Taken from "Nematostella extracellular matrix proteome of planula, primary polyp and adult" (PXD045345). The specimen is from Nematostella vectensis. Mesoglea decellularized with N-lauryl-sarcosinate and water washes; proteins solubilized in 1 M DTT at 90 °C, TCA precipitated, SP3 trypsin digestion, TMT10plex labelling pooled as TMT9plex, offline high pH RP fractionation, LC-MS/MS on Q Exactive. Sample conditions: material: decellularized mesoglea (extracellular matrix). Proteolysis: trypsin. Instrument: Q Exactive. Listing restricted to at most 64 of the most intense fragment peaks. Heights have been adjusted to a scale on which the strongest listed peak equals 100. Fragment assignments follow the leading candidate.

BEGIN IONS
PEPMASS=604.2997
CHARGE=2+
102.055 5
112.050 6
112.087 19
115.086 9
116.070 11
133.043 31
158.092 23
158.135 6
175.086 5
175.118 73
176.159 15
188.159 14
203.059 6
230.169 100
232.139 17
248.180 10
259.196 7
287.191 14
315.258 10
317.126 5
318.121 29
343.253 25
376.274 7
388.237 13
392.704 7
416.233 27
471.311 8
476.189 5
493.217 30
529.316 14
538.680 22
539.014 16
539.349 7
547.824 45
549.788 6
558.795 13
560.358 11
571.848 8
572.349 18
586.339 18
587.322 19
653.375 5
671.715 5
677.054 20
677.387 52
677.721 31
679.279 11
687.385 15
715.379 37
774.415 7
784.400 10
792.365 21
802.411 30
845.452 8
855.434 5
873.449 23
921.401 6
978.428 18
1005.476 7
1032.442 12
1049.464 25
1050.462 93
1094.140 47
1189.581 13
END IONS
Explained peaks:
- y1 +R, 175.118
- y4 +SAC[Carbamidomethyl], 493.217
- y6 +GE, 679.279
- y7 +L, 792.365
- y8 +E, 921.401
- b1 +[TMT6plex]-G, 287.191
- b2 +E, 416.233
- b3 +L, 529.316
- b4 +G, 586.339
- b5 +E, 715.379
- b6 +S, 802.411
- b7 +A, 873.449
- y1-NH3, 158.092
- y2-NH3, 318.121
- y4-NH3, 476.189
- b6-H2O, 784.400
- b7-H2O, 855.434
- a1, 259.196
- a2, 388.237
- a5, 687.385
- a6, 774.415
- a7, 845.452
- imm E, 102.055
- imm R-NH3, 112.087
- imm C(cam), 133.043
- whole tag, 230.169
Putative peptide: [TMT6plex]-GELGESAC[Carbamidomethyl]R
ID confidence: very high
Mass error: -1.4 ppm
Share of listed intensity explained: 47%
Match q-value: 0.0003
Source protein: DUF885 domain-containing protein (NEMVEDRAFT_v1g219291, A7SY04)
Protein's organism: Nematostella vectensis
Precursor neutral mass: 1206.585 Da